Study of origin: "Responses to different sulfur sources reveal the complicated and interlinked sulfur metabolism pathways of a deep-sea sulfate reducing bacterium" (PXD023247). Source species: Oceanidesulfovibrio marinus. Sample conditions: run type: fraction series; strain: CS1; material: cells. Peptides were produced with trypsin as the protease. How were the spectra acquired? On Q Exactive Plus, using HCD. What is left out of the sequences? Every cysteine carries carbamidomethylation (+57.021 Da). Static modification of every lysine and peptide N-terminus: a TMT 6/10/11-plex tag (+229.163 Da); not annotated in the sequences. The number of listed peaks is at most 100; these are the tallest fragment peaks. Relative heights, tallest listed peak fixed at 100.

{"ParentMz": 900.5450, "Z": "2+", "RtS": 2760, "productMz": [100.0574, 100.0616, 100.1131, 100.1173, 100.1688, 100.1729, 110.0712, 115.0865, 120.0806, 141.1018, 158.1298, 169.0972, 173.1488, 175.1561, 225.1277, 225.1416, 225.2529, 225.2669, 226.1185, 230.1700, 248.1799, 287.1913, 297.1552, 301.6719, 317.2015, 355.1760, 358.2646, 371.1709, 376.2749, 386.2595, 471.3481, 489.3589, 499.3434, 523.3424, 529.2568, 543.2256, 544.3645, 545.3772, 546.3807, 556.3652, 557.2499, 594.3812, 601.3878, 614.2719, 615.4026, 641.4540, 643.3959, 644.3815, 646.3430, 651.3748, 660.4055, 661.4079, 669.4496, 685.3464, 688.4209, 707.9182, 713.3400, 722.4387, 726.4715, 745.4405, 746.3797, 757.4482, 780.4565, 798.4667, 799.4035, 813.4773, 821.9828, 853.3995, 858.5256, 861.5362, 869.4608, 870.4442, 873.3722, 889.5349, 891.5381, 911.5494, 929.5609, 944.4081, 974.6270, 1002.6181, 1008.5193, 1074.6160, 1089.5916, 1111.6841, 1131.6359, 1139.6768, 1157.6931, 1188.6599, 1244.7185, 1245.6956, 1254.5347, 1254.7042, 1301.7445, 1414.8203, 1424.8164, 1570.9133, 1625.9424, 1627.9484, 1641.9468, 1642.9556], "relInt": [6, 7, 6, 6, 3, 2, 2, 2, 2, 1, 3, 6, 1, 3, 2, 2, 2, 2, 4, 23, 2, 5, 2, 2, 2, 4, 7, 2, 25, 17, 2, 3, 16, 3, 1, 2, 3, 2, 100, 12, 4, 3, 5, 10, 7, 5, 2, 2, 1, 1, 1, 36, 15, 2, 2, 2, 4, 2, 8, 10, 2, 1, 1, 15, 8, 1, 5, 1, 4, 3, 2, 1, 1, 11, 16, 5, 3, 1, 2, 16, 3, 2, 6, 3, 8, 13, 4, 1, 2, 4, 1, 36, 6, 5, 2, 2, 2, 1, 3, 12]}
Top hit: GVLGLGYLHN(+0.98)GLK, high, 99%
Modifications: deamidation on N10
Calculated monoisotopic mass: 1799.0711 Da
Matched intensity: 67%
Backbone bonds with an ion: 12 of 12
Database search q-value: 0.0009
Precursor neutral mass: 1799.075 Da
Matched peaks: {"376.27": "y1+", "489.36": "y2+", "546.38": "y3+", "661.41": "y4+", "798.47": "y5+", "911.55": "y6+", "1074.62": "y7+", "1131.64": "y8+", "1244.72": "y9+", "1301.74": "y10+", "651.37": "y10++", "1414.82": "y11+", "707.92": "y11++", "757.45": "y12++", "287.19": "b1+", "386.26": "b2+", "499.34": "b3+", "556.37": "b4+", "669.45": "b5+", "726.47": "b6+", "889.53": "b7+", "1002.62": "b8+", "1139.68": "b9+", "1254.70": "b10+", "1424.82": "b12+", "643.40": "y4-H2O+", "644.38": "y4-NH3+", "358.26": "a2+", "471.35": "a3+", "641.45": "a5+", "861.54": "a7+", "974.63": "a8+", "1111.68": "a9+", "891.54": "parent-H2O++", "110.07": "Imm-H", "230.17": "whole tag"}